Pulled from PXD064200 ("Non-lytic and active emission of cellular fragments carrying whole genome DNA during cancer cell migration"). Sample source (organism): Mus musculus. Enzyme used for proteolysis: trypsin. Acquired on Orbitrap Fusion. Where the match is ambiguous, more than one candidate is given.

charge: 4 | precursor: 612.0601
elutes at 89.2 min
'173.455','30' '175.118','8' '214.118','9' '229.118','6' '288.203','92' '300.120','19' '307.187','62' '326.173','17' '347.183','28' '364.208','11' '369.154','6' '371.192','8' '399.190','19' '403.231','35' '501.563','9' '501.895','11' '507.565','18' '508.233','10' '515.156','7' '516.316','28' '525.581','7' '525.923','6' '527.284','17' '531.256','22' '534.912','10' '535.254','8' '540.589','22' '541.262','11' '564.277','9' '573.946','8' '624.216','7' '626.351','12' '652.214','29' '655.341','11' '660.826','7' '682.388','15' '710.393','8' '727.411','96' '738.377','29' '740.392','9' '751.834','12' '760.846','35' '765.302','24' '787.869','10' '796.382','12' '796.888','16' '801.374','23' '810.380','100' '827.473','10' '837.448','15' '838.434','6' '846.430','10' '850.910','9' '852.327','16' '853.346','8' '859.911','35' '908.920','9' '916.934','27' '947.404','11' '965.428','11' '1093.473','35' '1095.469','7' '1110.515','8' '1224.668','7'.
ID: C[Carboxymethyl]SEHHISIQKPSDVVNPLDLR
ID confidence: secure
Alternatives: n/a
Modifications: carboxymethylation on C1 | Chemical formula: C104H169N31O35S | Error: -0.2 ppm | Explained intensity: 67% | Source protein: Integrin alpha-2 (Itga2, Q62469) | Protein positions: 734-754 | Organism: Mus musculus | Precursor neutral mass: 2444.211 Da | Residues the ladder does not order: C1-H4, I8-Q9, P11-D13
Peak identities: y1 (175.118), internal VN (214.118), internal LD (229.118), y2 (288.203), internal PSD (300.120), y5(2+) (307.187), internal PLD (326.173), y6(2+) (364.208), internal PSDV (399.190), y3 (403.231), b13(3+) (507.565), b4 (515.156), y4 (516.316), b14(3+) (540.589), a5 (624.216), b5 (652.214), y6-17 (710.393), y6 (727.411), b13-18(2+) (751.834), b13(2+) (760.846), b6 (765.302), b14-18(2+) (801.374), b14(2+) (810.380), b15-18(2+) (850.910), b7 (852.327), b15(2+) (859.911), b16(2+) (916.934), b8-18 (947.404), b9 (1093.473), y11 (1224.668)